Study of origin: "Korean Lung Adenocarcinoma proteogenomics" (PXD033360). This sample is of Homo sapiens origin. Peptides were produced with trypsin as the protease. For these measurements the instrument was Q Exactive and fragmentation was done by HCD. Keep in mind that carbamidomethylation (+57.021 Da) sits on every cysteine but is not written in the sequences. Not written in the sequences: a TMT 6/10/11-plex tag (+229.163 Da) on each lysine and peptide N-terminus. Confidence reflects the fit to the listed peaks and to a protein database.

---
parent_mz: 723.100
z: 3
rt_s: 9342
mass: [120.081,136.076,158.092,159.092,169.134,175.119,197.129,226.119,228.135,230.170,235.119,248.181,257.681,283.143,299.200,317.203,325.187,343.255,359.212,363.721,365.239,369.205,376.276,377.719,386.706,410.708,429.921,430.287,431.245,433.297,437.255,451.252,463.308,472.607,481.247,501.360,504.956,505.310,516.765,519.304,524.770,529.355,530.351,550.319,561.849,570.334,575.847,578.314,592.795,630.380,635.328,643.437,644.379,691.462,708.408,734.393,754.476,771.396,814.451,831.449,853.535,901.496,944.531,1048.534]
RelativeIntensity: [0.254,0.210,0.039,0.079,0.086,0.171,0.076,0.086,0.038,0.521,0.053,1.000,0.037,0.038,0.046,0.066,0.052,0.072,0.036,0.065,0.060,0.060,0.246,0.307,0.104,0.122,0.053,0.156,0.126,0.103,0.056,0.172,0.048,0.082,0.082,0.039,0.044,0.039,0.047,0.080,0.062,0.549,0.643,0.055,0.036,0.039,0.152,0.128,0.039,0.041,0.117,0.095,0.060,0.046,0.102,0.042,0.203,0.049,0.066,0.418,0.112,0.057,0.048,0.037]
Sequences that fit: {"SLVPQVSQATGVQLPGK": "99%"}
Modified residues: only the fixed ones; Explained intensity: 31%; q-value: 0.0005; From protein: E1A-binding protein p400 (EP400, Q96L91); Protein positions: 2728-2744; Taxon: Homo sapiens; Observed mass: 2166.278 Da; Residues the ladder does not order: P4-V6, S7-Q13
Matched peaks: 230.170 (tag ion), 317.203 (b1), 325.187 (VPQ internal), 376.276 (y1), 430.287 (b2), 433.297 (y2), 501.360 (a3), 529.355 (b3), 530.351 (y3), 643.437 (y4), 853.535 (b6)